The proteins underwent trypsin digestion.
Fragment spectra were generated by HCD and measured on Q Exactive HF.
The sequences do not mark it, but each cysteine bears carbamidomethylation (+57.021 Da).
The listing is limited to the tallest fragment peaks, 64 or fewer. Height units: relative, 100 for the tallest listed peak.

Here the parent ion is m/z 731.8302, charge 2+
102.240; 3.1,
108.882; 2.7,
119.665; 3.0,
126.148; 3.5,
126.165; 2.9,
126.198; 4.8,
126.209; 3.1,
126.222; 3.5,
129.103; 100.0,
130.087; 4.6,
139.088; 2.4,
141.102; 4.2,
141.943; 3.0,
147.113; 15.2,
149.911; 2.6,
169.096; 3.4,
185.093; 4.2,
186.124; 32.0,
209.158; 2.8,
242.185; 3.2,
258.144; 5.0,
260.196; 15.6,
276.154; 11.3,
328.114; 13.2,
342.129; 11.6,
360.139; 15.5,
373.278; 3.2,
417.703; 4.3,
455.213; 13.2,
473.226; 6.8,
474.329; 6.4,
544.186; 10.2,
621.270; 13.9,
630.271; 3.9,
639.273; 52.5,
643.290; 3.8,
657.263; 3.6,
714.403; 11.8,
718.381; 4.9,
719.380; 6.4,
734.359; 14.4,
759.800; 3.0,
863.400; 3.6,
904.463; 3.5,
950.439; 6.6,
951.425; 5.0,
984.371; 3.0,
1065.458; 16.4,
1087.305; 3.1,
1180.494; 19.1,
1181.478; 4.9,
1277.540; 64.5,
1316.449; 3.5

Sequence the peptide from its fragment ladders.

Precursor m/z 731.8302, charge 2+, neutral mass 1461.646 Da.

y series, C-terminal end first, starting from the mass of water plus a proton (19.018):
y1 147.113: +128.095 = K
y2 276.154: +129.041 = E
y 621.270: +345.116 = a gap, not read here
y 734.359: +113.089 = L/I
y 863.400: +129.041 = E
y 950.439: +87.039 = S
y 1065.458: +115.019 = D
y 1180.494: +115.036 = D
y 1277.540: +97.046 = P
Step from the last y ion to MH+: 185.11 = a mass that would fit G + K

The steps fix <185.11>PDDSEL<345.116>EK, where a mass stands for residues that they leave open. L stands for leucine or isoleucine, which have the same mass.

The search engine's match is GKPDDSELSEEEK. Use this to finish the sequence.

Gap 185.11 -> GK (185.116)
Gap 345.116 -> SEE (345.117)
Total: 1461.647 Da calculated, 1461.646 Da from the precursor.

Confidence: 0.99
Peak assignments: 129.103 is y1-H2O, 1277.540 is y11, 639.273 is y11^2+, 186.124 is b2, 1180.494 is y10, 1065.458 is y9, 147.113 is y1, 734.359 is y6, 621.270 is y5, 328.114 is internal-PDD, 276.154 is y2, 544.186 is internal-PDDSE, 950.439 is y8, 258.144 is y2-H2O, 130.087 is y1-NH3, 630.271 is y11-H2O^2+, 863.400 is y7, 169.096 is b2-NH3